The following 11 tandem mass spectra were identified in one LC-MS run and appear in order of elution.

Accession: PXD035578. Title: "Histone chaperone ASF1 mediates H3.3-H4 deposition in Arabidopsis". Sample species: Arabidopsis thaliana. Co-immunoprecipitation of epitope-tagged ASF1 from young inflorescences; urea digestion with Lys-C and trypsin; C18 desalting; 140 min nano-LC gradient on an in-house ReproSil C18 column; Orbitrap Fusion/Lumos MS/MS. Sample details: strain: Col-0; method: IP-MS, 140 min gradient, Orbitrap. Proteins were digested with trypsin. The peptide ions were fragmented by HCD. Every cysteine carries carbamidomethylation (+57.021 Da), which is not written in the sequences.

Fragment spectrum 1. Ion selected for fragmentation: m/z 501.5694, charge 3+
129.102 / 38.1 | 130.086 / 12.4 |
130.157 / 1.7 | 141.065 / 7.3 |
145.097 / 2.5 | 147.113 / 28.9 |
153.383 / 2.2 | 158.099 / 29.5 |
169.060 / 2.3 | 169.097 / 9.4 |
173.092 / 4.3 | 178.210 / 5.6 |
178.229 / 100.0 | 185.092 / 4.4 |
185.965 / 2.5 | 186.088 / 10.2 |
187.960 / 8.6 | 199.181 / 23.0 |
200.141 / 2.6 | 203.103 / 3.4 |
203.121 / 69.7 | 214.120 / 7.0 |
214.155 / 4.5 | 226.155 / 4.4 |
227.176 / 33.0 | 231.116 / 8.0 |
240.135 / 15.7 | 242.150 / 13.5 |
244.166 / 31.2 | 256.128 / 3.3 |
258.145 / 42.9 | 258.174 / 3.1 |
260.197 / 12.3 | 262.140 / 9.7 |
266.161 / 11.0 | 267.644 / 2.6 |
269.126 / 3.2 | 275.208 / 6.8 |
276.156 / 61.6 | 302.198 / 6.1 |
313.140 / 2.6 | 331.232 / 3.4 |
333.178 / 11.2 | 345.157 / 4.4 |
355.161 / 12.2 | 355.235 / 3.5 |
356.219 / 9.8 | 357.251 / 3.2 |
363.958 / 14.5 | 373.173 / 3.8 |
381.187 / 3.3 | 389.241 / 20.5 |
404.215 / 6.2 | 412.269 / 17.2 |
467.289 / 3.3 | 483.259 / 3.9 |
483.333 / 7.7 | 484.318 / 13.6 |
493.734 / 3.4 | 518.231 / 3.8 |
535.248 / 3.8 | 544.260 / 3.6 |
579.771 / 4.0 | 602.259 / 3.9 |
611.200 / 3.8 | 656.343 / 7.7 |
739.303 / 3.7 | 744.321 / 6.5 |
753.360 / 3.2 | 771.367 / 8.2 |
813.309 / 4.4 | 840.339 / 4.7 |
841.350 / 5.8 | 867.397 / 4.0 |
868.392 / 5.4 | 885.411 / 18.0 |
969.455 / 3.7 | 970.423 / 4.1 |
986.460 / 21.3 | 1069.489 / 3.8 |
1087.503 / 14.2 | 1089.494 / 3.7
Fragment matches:
m/z 129.102: y1-18
m/z 130.086: y1-17
m/z 147.113: y1
m/z 203.121: a2
m/z 231.116: b2
m/z 275.208: y2
m/z 345.157: b3
m/z 381.187: int DHK
m/z 412.269: y3
m/z 493.734: y8(2+)
m/z 535.248: y9-18(2+)
m/z 544.260: y9(2+)
m/z 579.771: y10(2+)
m/z 656.343: y5
m/z 753.360: y6-18
m/z 771.367: y6
m/z 867.397: y7-18
m/z 868.392: y7-17
m/z 885.411: y7
m/z 986.460: y8
m/z 1069.489: y9-18
m/z 1087.503: y9
Candidates, best first:
* MVNATTNDEDHKK	99%
Matched intensity: 31% | Backbone bonds with an ion: 10 of 12

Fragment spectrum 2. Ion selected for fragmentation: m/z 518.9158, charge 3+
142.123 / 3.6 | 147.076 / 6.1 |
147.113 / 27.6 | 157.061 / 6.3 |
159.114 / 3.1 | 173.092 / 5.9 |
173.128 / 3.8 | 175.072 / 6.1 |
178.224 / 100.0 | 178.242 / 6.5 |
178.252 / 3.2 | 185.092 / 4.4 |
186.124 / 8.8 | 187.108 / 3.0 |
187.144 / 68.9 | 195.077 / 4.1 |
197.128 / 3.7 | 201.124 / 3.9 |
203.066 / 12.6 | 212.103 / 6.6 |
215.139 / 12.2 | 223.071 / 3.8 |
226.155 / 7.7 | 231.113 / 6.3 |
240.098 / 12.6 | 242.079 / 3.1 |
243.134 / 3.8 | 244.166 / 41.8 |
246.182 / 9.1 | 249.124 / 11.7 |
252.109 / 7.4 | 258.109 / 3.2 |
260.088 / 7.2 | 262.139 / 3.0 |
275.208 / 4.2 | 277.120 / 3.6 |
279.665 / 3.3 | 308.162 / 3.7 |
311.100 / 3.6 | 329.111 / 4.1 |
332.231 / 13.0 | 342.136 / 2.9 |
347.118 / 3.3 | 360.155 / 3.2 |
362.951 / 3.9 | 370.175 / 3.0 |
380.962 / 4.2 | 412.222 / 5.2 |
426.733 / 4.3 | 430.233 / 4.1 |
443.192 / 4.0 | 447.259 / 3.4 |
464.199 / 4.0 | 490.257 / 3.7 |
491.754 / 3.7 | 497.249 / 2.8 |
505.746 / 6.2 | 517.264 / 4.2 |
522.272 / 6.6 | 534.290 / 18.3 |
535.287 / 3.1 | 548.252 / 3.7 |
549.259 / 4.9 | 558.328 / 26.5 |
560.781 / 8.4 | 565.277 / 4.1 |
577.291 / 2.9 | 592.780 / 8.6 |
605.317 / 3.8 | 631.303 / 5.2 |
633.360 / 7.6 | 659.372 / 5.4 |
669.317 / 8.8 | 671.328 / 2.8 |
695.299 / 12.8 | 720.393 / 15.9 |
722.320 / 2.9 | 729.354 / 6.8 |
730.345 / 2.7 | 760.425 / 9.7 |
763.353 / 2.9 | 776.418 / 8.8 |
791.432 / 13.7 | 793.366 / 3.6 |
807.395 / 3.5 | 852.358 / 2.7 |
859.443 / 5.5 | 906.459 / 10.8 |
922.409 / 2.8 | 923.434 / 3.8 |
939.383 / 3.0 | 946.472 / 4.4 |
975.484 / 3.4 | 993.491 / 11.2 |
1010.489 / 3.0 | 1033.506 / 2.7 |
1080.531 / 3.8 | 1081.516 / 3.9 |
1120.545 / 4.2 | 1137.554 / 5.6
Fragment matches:
m/z 147.113: y1
m/z 240.098: b2-18
m/z 246.182: y2
m/z 258.109: b2
m/z 490.257: y4
m/z 505.746: y9(2+)
m/z 517.264: y10-64(2+)
m/z 549.259: y10(2+)
m/z 560.781: y11-64(2+)
m/z 592.780: y11(2+)
m/z 776.418: y7
m/z 1010.489: y9
m/z 1120.545: y11-64
Candidates, best first:
* EQISSSM(+15.99)GTKDEVK	90%
Matched intensity: 13% | Backbone bonds with an ion: 8 of 13

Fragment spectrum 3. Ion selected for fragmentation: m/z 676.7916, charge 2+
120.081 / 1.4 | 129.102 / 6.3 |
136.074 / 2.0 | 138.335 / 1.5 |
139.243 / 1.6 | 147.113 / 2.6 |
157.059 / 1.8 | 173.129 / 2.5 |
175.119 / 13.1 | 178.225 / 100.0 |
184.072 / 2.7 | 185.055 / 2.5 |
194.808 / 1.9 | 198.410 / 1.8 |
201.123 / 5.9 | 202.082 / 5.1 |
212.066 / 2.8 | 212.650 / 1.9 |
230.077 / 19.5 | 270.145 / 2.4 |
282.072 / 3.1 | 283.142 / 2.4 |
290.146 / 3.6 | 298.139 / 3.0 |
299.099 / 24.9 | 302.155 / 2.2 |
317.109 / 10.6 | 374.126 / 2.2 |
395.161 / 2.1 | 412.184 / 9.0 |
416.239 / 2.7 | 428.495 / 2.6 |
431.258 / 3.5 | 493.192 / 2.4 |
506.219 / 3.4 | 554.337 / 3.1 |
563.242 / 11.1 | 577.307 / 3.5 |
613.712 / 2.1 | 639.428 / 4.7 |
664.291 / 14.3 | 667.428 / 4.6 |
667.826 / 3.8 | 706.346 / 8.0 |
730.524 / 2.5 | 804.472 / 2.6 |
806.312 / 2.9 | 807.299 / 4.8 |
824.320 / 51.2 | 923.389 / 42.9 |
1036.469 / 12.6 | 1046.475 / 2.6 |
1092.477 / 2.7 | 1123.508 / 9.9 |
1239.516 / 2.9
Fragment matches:
m/z 173.129: int SL-28
m/z 175.119: y1
m/z 201.123: int SL
m/z 202.082: a2
m/z 212.066: b2-18
m/z 230.077: b2
m/z 290.146: y2
m/z 299.099: b3-18
m/z 317.109: b3
m/z 412.184: b4-18
m/z 506.219: y4
m/z 563.242: y5
m/z 664.291: y6
m/z 806.312: y7-18
m/z 807.299: y7-17
m/z 824.320: y7
m/z 923.389: y8
m/z 1036.469: y9
m/z 1123.508: y10
Candidates, best first:
* NDSLVCTGSEDR	99%
Matched intensity: 56% | Backbone bonds with an ion: 9 of 11

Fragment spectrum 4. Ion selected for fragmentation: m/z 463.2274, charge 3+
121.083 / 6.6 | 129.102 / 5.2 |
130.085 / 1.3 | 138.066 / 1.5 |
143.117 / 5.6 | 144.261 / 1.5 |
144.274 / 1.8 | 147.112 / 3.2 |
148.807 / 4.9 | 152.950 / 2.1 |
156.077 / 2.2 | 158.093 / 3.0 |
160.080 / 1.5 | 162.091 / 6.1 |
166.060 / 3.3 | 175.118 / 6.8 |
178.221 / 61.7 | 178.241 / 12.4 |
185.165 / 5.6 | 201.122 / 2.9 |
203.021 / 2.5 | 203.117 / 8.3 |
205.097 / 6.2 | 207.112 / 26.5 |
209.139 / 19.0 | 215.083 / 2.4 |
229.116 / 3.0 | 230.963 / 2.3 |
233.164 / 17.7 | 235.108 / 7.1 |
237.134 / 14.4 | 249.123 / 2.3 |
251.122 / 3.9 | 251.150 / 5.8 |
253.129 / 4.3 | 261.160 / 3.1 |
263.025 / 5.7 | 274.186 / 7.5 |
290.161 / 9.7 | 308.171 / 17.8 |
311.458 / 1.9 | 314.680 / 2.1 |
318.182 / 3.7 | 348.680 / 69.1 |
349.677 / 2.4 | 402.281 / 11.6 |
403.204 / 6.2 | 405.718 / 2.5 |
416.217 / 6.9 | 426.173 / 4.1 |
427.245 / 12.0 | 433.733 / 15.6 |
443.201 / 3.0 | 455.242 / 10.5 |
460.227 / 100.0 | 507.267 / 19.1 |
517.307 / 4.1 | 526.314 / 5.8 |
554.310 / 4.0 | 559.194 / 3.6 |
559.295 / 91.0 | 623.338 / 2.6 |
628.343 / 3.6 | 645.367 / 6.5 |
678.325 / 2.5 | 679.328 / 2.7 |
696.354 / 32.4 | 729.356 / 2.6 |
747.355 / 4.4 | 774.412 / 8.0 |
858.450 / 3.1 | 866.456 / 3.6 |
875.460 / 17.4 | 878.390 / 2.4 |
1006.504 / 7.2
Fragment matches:
m/z 129.102: y1-18
m/z 130.085: y1-17
m/z 147.112: y1
m/z 207.112: a2
m/z 235.108: b2
m/z 314.680: y5-17(2+)
m/z 402.281: y3
m/z 517.307: y4
m/z 628.343: y5-17
m/z 645.367: y5
m/z 774.412: y6
m/z 875.460: y7
m/z 1006.504: y8
Candidates, best first:
* FSFMTEQDVRK	90%
Matched intensity: 13% | Backbone bonds with an ion: 8 of 10

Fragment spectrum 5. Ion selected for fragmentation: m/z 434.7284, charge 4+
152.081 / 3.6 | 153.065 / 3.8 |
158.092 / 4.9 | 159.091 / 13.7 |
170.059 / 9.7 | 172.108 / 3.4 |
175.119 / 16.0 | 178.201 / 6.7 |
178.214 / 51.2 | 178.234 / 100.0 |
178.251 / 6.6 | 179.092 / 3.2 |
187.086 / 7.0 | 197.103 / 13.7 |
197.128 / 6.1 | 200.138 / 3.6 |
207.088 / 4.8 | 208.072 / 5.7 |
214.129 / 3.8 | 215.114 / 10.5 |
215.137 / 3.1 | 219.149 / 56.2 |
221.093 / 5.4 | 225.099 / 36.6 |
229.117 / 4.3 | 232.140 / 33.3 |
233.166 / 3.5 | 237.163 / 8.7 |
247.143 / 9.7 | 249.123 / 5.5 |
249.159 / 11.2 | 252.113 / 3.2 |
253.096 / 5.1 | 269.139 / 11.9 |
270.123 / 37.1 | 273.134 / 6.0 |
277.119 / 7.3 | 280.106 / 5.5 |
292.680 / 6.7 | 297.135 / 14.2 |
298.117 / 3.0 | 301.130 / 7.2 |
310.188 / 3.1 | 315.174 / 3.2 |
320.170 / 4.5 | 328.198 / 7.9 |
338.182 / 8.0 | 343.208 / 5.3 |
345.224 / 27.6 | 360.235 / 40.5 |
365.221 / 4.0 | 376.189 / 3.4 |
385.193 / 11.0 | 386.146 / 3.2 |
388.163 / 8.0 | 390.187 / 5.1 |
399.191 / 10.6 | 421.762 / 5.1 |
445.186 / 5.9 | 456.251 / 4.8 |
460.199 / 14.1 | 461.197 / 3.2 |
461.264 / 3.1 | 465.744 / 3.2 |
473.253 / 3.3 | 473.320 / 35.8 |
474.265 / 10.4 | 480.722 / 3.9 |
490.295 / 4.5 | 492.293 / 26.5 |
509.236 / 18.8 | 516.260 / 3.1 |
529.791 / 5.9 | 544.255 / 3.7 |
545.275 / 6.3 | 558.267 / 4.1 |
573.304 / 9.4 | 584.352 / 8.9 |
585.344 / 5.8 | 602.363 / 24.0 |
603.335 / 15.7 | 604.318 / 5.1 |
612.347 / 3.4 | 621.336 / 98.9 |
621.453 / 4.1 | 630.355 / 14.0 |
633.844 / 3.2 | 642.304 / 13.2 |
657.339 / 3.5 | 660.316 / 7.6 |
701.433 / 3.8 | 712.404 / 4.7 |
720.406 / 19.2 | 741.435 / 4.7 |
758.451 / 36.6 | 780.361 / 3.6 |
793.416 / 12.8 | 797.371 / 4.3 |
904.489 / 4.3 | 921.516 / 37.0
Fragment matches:
m/z 159.091: imm(W)
m/z 172.108: y3-17(2+)
m/z 237.163: y4(2+)
m/z 292.680: y5-18(2+)
m/z 297.135: b2-18
m/z 298.117: b2-17
m/z 320.170: int LSH-18
m/z 338.182: int LSH
m/z 343.208: y3-17
m/z 360.235: y3
m/z 388.163: int SHY
m/z 399.191: b6-18(2+)
m/z 445.186: int SHYG
m/z 460.199: b3-18
m/z 461.264: y8(2+)
m/z 473.320: y4
m/z 480.722: b7-18(2+)
m/z 509.236: b8-18(2+)
m/z 529.791: y9(2+)
m/z 573.304: y10(2+)
m/z 584.352: y5-18
m/z 602.363: y5
m/z 621.336: y11-17(2+)
m/z 660.316: b5-18
m/z 701.433: y6
m/z 758.451: y7
m/z 797.371: b6-18
m/z 904.489: y8-17
m/z 921.516: y8
Candidates, best first:
* QWYLSHYGVELGRK	99%
Matched intensity: 37% | Backbone bonds with an ion: 8 of 13 | Protein's organism: Arabidopsis thaliana
Further peaks fit a co-eluting peptide: FVEFLGR/2 at m/z 434.24, with y1 175.119, y2 232.140, b2 247.143, y3 345.224, b3 376.189, y4 492.293, y6 720.406

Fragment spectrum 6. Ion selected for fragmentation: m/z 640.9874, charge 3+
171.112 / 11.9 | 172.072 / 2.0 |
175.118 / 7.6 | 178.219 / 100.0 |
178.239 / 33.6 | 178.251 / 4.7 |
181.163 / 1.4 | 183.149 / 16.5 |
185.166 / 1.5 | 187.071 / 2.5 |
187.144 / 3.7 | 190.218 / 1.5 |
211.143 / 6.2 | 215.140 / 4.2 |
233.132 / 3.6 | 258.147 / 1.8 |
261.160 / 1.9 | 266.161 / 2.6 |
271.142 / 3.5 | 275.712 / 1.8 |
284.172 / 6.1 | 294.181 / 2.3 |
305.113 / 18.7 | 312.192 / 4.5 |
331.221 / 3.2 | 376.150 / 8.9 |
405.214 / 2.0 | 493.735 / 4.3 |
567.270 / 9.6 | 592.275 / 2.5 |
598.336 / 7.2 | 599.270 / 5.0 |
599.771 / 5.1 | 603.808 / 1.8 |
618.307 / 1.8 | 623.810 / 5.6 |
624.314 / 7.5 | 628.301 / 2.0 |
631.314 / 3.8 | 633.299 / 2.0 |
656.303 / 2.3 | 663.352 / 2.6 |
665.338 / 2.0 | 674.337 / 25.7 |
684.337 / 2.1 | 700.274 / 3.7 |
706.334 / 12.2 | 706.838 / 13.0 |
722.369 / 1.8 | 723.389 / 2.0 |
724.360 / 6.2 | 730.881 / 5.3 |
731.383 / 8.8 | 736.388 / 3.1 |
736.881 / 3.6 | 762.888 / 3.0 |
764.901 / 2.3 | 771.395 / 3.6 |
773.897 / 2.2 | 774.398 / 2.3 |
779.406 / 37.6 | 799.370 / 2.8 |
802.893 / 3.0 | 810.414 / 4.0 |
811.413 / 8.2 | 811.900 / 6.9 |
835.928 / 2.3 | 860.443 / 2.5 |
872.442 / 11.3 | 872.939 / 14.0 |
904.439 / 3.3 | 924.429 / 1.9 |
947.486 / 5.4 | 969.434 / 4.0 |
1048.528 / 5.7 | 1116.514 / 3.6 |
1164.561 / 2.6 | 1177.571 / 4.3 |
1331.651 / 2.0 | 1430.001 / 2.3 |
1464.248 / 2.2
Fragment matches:
m/z 171.112: b2
m/z 175.118: y1
m/z 331.221: y2
m/z 567.270: y9-64(2+)
m/z 599.270: y9(2+)
m/z 599.771: y9(2+) isotope
m/z 674.337: y11-64(2+)
m/z 706.334: y11(2+)
m/z 706.838: y11(2+) isotope
m/z 730.881: y12-64(2+)
m/z 731.383: y12-64(2+) isotope
m/z 762.888: y12(2+)
m/z 779.406: y13-64(2+)
m/z 802.893: y13-17(2+)
m/z 811.413: y13(2+)
m/z 872.442: y15-64(2+)
m/z 872.939: y15-64(2+) isotope
m/z 904.439: y15(2+)
Candidates, best first:
* LGEPITLFGEQEM(+15.99)ERR	90%
Matched intensity: 34% | Backbone bonds with an ion: 8 of 15

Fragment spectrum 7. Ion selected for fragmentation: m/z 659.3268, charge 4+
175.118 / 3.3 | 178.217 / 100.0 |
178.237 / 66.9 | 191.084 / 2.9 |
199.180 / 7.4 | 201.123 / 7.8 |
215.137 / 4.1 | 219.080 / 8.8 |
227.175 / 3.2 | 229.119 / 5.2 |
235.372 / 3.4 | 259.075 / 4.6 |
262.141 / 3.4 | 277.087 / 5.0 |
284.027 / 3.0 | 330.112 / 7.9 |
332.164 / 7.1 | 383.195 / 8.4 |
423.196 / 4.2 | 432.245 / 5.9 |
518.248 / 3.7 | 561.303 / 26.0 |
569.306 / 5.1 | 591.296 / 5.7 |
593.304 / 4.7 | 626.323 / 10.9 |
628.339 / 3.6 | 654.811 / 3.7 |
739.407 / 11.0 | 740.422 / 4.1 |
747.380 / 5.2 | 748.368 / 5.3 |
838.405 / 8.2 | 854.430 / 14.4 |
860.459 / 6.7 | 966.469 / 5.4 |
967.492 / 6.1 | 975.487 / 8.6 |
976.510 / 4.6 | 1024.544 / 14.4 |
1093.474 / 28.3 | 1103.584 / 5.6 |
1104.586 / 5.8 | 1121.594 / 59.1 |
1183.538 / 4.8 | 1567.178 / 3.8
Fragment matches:
m/z 201.123: a2
m/z 229.119: b2
m/z 262.141: y2
m/z 332.164: int M(+15.99)AL
m/z 383.195: int PGID
m/z 423.196: int DLGH
m/z 432.245: y4
m/z 518.248: b10-18(2+)
m/z 561.303: y11(2+)
m/z 569.306: y5
m/z 626.323: y6
m/z 654.811: parent-18(4+)
m/z 739.407: y7
m/z 838.405: b8
m/z 854.430: y8
m/z 966.469: b9
m/z 975.487: y19-18(2+)
m/z 1024.544: y10
m/z 1103.584: y11-18
m/z 1104.586: y11-17
m/z 1121.594: y11
Candidates, best first:
* IDLSHTGNQSEM(+15.99)ALPGIDLGHGLDK	90%
Matched intensity: 42% | Backbone bonds with an ion: 11 of 24

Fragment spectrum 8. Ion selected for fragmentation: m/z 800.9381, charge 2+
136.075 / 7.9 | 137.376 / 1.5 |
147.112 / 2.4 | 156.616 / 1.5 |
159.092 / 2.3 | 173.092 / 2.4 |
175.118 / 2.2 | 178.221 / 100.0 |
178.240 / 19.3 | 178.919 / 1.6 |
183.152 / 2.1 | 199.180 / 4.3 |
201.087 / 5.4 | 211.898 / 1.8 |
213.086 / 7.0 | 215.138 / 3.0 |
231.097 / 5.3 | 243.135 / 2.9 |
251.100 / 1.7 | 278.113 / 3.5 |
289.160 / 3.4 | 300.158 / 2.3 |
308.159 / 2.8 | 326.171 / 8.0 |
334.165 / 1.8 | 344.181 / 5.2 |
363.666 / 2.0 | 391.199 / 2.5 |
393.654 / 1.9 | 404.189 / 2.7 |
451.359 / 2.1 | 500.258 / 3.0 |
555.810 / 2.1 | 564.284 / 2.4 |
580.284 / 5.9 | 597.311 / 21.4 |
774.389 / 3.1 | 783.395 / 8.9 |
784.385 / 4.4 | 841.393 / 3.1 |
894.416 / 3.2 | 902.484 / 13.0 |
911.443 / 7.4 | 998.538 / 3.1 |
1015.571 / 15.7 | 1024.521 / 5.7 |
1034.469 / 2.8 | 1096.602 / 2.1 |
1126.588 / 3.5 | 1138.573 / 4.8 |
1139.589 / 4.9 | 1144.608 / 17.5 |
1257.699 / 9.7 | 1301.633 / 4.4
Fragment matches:
m/z 147.112: y1
m/z 159.092: imm(W)
m/z 213.086: b2-18
m/z 231.097: b2
m/z 326.171: b3-18
m/z 344.181: b3
m/z 902.484: y7
m/z 998.538: y8-17
m/z 1015.571: y8
m/z 1126.588: y9-18
m/z 1144.608: y9
m/z 1257.699: y10
Candidates, best first:
* ETILELTNTRPWK	99%
Matched intensity: 25% | Backbone bonds with an ion: 6 of 12
Further peaks fit a co-eluting peptide: EAVYNLQWPPNGGR/2 at m/z 800.90, with y1 175.118, b2 201.087, y3 289.160, y5 500.258, y6 597.311, y8 911.443, y10 1138.573, y11 1301.633

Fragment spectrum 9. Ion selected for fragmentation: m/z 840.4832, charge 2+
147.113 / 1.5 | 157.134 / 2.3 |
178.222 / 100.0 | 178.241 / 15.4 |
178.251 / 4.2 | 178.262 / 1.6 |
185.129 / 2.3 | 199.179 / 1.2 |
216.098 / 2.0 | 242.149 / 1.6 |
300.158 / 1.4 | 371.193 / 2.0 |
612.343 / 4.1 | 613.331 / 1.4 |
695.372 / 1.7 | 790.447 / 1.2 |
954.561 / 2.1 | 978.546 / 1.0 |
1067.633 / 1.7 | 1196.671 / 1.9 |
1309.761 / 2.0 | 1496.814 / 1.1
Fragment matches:
m/z 147.113: y1
m/z 157.134: a2
m/z 185.129: b2
m/z 242.149: b3
m/z 371.193: b4
m/z 613.331: b6
m/z 954.561: y8
m/z 1067.633: y9
m/z 1196.671: y10
m/z 1309.761: y11
Candidates, best first:
* ALGEIEILHTETLLK	90%
Matched intensity: 12% | Backbone bonds with an ion: 7 of 14 | Protein's organism: Arabidopsis thaliana

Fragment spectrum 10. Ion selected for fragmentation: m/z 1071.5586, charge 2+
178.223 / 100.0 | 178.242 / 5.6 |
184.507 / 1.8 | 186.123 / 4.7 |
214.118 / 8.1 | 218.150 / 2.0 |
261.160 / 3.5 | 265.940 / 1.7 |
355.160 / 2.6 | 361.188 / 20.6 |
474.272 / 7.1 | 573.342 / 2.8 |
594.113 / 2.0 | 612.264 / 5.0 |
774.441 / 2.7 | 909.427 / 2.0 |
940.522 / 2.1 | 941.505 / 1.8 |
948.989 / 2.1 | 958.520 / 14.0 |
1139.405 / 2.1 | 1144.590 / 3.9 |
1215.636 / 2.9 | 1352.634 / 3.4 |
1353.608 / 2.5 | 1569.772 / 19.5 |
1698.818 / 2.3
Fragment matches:
m/z 186.123: a2
m/z 214.118: b2
m/z 218.150: y2
m/z 261.160: int FL
m/z 355.160: int PGAE
m/z 361.188: b3
m/z 474.272: b4
m/z 573.342: b5
m/z 774.441: y8
m/z 940.522: y10-18
m/z 941.505: y10-17
m/z 958.520: y10
m/z 1144.590: y12
m/z 1215.636: y13
m/z 1569.772: y17
Candidates, best first:
* NVFLVPGAEAGEPSLSALGDAK	90%
Matched intensity: 43% | Backbone bonds with an ion: 9 of 21

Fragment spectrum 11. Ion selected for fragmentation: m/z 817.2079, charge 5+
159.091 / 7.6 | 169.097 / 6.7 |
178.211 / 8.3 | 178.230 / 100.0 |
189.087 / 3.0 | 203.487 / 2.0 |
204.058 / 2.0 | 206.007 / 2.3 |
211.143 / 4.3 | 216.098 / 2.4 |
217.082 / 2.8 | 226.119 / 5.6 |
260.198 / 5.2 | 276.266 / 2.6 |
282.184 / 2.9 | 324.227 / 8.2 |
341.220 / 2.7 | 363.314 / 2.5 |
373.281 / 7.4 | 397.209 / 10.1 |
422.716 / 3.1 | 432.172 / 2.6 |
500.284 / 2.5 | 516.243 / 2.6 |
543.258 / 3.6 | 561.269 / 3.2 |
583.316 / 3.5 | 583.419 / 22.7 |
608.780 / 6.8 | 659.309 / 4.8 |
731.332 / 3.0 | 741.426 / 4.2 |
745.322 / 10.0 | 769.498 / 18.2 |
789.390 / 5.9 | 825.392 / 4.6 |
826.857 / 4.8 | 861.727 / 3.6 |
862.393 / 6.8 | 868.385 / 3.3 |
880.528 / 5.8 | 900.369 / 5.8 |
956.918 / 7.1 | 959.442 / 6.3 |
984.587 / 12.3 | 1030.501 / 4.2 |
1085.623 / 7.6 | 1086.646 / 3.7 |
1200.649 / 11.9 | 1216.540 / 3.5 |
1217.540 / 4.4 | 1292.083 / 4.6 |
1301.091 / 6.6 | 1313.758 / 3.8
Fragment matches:
m/z 159.091: imm(W)
m/z 169.097: int PA
m/z 189.087: int TS
m/z 211.143: int PI
m/z 216.098: int QS
m/z 217.082: int DT
m/z 226.119: int PQ
m/z 260.198: y2
m/z 282.184: int PAI
m/z 324.227: int PIL
m/z 373.281: y3
m/z 397.209: int PAID
m/z 422.716: b7(2+)
m/z 432.172: int DTSQ
m/z 500.284: b4
m/z 561.269: int PQSFT
m/z 583.316: b5-18
m/z 583.419: y5
m/z 608.780: b11(2+)
m/z 659.309: b12(2+)
m/z 741.426: y13(2+)
m/z 745.322: b14(2+)
m/z 769.498: y6
m/z 826.857: b15(2+)
m/z 880.528: y7-17
m/z 900.369: b16(2+)
m/z 956.918: b17(2+)
m/z 959.442: b8
m/z 984.587: y8
m/z 1085.623: y9
m/z 1200.649: y10
m/z 1216.540: b11
m/z 1217.540: b11 isotope
m/z 1292.083: b23-18(2+)
m/z 1301.091: b23(2+)
m/z 1313.758: y11
Candidates, best first:
* KQDKTENDAADTGDYM(+15.99)IKPQSFTPAIDTSQWPILLK	99%
Matched intensity: 59% | Backbone bonds with an ion: 18 of 35